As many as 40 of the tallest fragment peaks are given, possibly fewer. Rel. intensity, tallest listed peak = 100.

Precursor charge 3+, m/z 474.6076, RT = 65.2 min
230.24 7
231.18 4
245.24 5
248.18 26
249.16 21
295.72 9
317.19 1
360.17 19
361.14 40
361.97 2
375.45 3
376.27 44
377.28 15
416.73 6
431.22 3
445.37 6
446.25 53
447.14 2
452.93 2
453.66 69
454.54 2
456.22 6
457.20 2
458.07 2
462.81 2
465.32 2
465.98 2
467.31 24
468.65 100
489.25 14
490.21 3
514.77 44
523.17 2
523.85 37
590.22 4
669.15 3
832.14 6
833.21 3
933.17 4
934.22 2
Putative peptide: (tmt)-FYEYTLK(tmt)
ID confidence: high
PTMs: a TMT 6/10/11-plex tag on the N-terminus and a TMT 6/10/11-plex tag on K7
Theoretical neutral mass: 1420.8008 Da
Mass error: +0.1 ppm
Share of listed intensity explained: 44%
Protein: Sodium/hydrogen exchanger 6 (Slc9a6, A1L3P4)
Neutral mass: 1420.801 Da
Peaks accounted for:
230.24 7 n/a
231.18 4 n/a
245.24 5 y2++
248.18 26 n/a
249.16 21 n/a
295.72 9 y3++
317.19 1 n/a
360.17 19 n/a
361.14 40 n/a
361.97 2 n/a
375.45 3 n/a
376.27 44 y1
377.28 15 n/a
416.73 6 b4++
431.22 3 n/a
445.37 6 n/a
446.25 53 n/a
447.14 2 n/a
452.93 2 n/a
453.66 69 n/a
454.54 2 n/a
456.22 6 n/a
457.20 2 n/a
458.07 2 n/a
462.81 2 n/a
465.32 2 n/a
465.98 2 n/a
467.31 24 b5++
468.65 100 precursor-H2O+++
489.25 14 y2
490.21 3 y2 13C
514.77 44 n/a
523.17 2 n/a
523.85 37 b6++
590.22 4 y3
669.15 3 b3
832.14 6 b4
833.21 3 b4 13C
933.17 4 b5
934.22 2 b5 13C

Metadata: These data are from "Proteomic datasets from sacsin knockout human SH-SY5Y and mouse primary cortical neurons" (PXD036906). Taxon: Mus musculus. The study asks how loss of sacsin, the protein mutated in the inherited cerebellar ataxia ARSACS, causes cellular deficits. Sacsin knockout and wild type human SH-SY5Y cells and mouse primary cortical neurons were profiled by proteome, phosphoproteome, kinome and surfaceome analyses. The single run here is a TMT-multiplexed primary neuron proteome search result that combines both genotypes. Cleavage enzyme: trypsin. Acquired with CID fragmentation. MS2 resolution: low (0.5 m/z tolerance).